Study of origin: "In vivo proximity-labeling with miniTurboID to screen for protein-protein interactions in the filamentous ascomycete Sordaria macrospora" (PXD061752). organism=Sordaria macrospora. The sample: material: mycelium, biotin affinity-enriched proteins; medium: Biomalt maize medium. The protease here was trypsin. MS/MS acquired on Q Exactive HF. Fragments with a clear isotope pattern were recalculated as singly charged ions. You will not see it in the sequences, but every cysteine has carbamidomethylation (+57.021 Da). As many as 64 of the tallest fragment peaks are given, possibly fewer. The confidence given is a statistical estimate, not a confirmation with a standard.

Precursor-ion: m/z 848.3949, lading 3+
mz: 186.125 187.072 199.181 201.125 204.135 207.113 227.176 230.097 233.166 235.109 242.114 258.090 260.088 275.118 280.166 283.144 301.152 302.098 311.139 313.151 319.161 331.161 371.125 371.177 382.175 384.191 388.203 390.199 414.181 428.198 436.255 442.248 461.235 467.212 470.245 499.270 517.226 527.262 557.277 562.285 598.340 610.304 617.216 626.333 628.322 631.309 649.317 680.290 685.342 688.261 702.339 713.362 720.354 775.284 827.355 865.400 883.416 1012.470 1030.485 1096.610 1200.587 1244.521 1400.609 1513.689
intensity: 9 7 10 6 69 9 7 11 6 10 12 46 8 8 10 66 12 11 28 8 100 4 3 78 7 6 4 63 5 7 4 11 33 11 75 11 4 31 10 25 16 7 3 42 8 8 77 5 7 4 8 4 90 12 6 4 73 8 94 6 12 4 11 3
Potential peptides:
#1 GVPCLVSAGNSGDEGIFYASTAAN(deam)GK, probability 99%
Explained intensity: 87%
Bond coverage: 15 of 25
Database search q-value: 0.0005
Source protein: Minor extracellular protease vpr (SMACR_06677, A0A8S8ZWB8)
Location: 287-312
Taxon: Sordaria macrospora
Precursor neutral mass: 2542.163 Da
Peak labels: y2-H2O (186.13), internal EG (187.07), y2 (204.14), internal YA-CO (207.11), internal PC-CO (230.10), internal YA (235.11), internal PC (258.09), internal SGD (260.09), internal FY-CO (283.14), y3-H2O (301.15), internal GDE (302.10), internal FY (311.14), y3 (319.16), internal ASTA (331.16), internal PCL (371.18), internal FYA (382.18), y4 (390.20), b4 (414.18), y5 (461.24), internal VPCL (470.25), a5 (499.27), b5 (527.26), internal PCLVS (557.28), y6 (562.29), a6 (598.34), b6 (626.33), y7-H2O (631.31), y7 (649.32), y8-H2O (702.34), b7 (713.36), y8 (720.35), y9-H2O (865.40), y9 (883.42), y10-H2O (1012.47), y10 (1030.49), y12 (1200.59), b15 (1400.61), b16 (1513.69)